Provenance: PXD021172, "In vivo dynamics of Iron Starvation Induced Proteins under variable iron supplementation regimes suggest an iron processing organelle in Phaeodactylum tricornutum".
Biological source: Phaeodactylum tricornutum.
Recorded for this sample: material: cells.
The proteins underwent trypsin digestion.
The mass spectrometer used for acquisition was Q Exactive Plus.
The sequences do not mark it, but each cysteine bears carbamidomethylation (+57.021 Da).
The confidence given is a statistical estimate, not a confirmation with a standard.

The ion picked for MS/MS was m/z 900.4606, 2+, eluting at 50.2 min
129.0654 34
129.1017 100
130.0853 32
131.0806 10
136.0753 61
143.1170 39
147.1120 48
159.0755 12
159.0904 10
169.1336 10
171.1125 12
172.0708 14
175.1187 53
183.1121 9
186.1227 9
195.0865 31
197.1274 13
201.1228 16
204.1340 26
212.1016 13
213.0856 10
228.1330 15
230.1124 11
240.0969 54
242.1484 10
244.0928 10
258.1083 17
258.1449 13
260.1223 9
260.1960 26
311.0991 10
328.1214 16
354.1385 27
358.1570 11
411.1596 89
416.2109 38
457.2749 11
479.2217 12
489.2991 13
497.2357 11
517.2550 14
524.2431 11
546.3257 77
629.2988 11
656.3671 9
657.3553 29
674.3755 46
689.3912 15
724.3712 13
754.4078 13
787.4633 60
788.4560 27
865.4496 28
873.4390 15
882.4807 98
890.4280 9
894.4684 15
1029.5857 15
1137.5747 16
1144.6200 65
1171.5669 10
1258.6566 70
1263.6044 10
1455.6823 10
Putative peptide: EQNGLNDELLQGTQLK (99%)
Modifications: none
Formula: C75H126N22O29
Error: +0.3 ppm
Intensity explained: 56%
From protein: Succinate-semialdehyde dehydrogenase, mitochondrial (PTTT1_LOCUS54168, A0A8J9SK76)
Protein's organism: Phaeodactylum tricornutum
Precursor neutral mass: 1798.907 Da
Matched peaks:
* 129.1017 = y1-H2O
* 130.0853 = y1-NH3
* 131.0806 = int GT-CO
* 143.1170 = int GL-CO
* 147.1120 = y1
* 159.0755 = int GT
* 171.1125 = int GL
* 172.0708 = int NG
* 228.1330 = int LN
* 230.1124 = a2
* 240.0969 = b2-H2O
* 242.1484 = int LQ
* 258.1083 = b2
* 260.1960 = y2
* 354.1385 = b3-H2O
* 358.1570 = int DEL
* 411.1596 = b4-H2O
* 489.2991 = y4
* 524.2431 = b5-H2O
* 546.3257 = y5
* 656.3671 = y6-H2O
* 657.3553 = y6-NH3
* 674.3755 = y6
* 787.4633 = y7
* 1029.5857 = y9
* 1144.6200 = y10
* 1258.6566 = y11